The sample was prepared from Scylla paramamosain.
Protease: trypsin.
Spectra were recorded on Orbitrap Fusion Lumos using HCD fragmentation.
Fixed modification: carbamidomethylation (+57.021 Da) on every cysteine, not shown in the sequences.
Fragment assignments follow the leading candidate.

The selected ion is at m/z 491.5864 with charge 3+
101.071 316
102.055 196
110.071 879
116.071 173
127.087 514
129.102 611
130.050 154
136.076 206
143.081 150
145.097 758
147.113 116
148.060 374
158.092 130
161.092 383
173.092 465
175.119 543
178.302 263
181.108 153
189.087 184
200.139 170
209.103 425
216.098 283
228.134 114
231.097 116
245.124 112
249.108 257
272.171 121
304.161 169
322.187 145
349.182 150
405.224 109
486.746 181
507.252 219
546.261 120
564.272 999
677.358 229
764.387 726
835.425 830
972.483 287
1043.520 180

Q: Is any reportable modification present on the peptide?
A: No modification to report.

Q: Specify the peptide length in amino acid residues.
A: It has 15 residues.

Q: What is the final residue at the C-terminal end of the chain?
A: Arginine [R].

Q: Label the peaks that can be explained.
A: 175.119 (y(1)) | 349.182 (y(3)) | 507.252 (y(5)) | 564.272 (y(6)) | 677.358 (y(7)) | 764.387 (y(8)) | 835.425 (y(9)) | 972.483 (y(10)) | 486.746 (y(10)^2) | 1043.520 (y(11)) | 189.087 (b(2)) | 158.092 (y(1)-17) | 245.124 (y(2)-17) | 546.261 (y(6)-18) | 161.092 (a(2)) | 181.108 (internal AH-28) | 209.103 (internal AH) | 216.098 (internal SQ) | 228.134 (internal IGG) | 322.187 (internal LAH) | 101.071 (immonium Q) | 110.071 (immonium H)

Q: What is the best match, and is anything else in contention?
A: TSQLAHASIGGTSSR
Estimated confidence: 0.99

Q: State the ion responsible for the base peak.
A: The ion at m/z 564.272 is y(6), corresponding to the last 6 residues (GGTSSR), charge 1+.

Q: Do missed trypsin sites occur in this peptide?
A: Missed sites: 0.

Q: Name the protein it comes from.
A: EGF-like domain-containing protein (O3P69_018879, A0AAW0SV96), residues 263 to 277.

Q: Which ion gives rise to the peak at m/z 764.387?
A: m/z 764.387 represents y(8), namely the last 8 residues (SIGGTSSR), charge 1+.